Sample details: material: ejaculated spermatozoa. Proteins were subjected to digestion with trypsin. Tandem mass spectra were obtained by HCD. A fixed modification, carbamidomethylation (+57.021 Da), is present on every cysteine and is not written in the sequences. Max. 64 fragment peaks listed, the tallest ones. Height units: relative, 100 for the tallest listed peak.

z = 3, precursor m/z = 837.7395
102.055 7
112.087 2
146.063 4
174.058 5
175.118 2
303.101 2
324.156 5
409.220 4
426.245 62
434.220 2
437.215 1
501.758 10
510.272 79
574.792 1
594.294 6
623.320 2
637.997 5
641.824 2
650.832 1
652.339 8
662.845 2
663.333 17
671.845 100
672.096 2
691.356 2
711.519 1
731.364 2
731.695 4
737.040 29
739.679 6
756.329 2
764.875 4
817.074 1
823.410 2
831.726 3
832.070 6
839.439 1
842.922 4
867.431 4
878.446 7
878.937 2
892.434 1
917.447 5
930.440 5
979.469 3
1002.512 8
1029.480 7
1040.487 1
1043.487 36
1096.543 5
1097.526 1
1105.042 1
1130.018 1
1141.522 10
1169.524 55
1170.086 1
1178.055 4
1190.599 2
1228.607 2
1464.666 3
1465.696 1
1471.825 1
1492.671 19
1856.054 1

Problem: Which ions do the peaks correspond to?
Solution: y1 (175.118) | y4 (426.245) | y6 (652.339) | y10 2+ (510.272) | y11 2+ (574.792) | y12 2+ (623.320) | y13 2+ (671.845) | y15 2+ (764.875) | y17 2+ (842.922) | y18 2+ (878.446) | y22 2+ (1105.042) | y22 3+ (737.040) | b1 (174.058) | b2 (303.101) | b6 (756.329) | b10 (1040.487) | b11 (1169.524) | b14 (1492.671) | b18 2+ (930.440) | b20 2+ (1043.487) | y4-NH3 (409.220) | y10-NH3 (1002.512) | y10-NH3 2+ (501.758) | y12-NH3 (1228.607) | y13-H2O 2+ (662.845) | y13-NH3 2+ (663.333) | y22-NH3 2+ (1096.543) | a1 (146.063) | a11 (1141.522) | p-H2O 3+ (831.726) | p-NH3 3+ (832.070) | int EPP (324.156) | int PEPGGR (594.294) | Imm-E (102.055) | Imm-R-NH3 (112.087)

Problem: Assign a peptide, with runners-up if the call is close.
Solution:
* [+42.0106]-MEPAERAGVGEPPEPGGRPEPGPR: 99%